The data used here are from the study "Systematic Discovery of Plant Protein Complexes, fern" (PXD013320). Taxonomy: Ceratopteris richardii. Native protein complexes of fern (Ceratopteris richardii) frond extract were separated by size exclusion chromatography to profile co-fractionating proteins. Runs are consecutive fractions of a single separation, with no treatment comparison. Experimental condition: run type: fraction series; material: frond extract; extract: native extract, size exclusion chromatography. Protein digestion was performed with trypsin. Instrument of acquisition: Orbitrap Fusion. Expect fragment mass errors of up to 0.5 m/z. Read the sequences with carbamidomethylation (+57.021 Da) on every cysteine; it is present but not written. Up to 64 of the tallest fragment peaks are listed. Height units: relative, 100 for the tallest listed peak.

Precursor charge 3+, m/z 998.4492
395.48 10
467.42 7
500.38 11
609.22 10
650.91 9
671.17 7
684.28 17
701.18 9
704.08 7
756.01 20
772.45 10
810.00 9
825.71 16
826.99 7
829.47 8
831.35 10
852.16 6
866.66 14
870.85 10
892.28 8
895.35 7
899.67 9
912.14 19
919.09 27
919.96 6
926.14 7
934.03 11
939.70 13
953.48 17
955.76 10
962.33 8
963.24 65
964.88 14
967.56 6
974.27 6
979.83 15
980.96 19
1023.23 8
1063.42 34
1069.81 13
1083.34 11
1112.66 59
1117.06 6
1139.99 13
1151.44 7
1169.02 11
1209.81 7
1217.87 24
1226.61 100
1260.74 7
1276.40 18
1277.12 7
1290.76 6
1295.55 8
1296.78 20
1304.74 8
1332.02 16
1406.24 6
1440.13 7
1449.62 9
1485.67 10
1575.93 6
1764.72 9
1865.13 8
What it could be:
* PSEEVDIVAESSAQQQHAEESAHEETR (confidence 0.90)
Modified residues: none | Molecular formula: C121H189N37O52 | Theoretical neutral mass: 2992.3282 Da | Bond coverage: 9 of 26 | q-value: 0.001 | Species: Ceratopteris richardii | Measured neutral mass: 2992.326 Da | Residues the ladder does not order: P1-E4, A9-E10, S11-Q16, H17-E20, S21-A22, H23-R27
Peak assignments: 1226.61: y22 2+, 963.24: y17 2+, 1112.66: y20 2+, 1063.42: y19 2+, 1276.40: y23 2+, 1083.34: b20 2+, 1169.02: y21 2+, 831.35: y14-H2O 2+, 829.47: y7, 1295.55: y11, 671.17: y5